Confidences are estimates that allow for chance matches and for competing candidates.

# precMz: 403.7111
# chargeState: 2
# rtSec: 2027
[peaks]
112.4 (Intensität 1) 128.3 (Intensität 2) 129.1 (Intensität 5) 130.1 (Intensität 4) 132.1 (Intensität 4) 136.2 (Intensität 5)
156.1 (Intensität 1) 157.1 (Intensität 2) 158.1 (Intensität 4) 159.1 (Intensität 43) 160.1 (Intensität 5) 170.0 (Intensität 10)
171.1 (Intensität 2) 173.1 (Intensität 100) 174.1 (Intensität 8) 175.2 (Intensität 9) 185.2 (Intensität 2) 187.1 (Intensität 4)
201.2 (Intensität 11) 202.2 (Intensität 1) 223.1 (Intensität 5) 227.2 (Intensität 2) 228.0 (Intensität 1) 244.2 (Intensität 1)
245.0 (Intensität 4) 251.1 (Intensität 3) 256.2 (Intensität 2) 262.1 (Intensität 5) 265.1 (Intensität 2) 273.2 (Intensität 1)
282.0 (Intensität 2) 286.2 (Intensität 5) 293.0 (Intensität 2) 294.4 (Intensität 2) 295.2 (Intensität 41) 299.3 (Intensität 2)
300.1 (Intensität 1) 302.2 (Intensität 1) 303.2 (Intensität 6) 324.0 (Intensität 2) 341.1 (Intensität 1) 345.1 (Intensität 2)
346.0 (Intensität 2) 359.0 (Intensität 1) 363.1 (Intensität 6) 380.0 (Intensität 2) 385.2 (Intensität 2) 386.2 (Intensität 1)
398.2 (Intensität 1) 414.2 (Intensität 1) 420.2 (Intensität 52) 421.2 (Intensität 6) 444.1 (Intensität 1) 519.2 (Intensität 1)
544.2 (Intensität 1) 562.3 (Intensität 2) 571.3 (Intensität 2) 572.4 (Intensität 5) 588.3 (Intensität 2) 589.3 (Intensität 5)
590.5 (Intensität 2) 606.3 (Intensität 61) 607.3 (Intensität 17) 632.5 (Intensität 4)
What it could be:
1) SLWGTSR (secure, 99%)
Error: -0.7 ppm | Explained intensity: 65% | Bonds covered: 5 of 6 | From protein: Large ribosomal subunit protein uL6 (rplF, A9W4S5) | Location: 63-69 | Precursor neutral mass: 805.408 Da | Order not shown by the fragments: S1-L2
Ions assigned:
* 157.1 = y1-H2O
* 158.1 = y1-NH3
* 159.1 = Imm-W
* 173.1 = a2
* 175.2 = y1
* 201.2 = b2
* 262.1 = y2
* 363.1 = y3
* 420.2 = y4
* 421.2 = y4 isotope
* 589.3 = y5-NH3
* 606.3 = y5
* 607.3 = y5 isotope
* 632.5 = b6

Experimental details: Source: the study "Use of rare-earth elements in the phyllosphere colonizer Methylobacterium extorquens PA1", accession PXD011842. Sample source (organism): Methylorubrum extorquens PA1. Sample details: strain: PA1; material: bacterial cells. Digested with trypsin. Precursors were fragmented using HCD; instrument: Orbitrap Fusion. Fragments were measured at unit resolution, so match them within 0.5 m/z.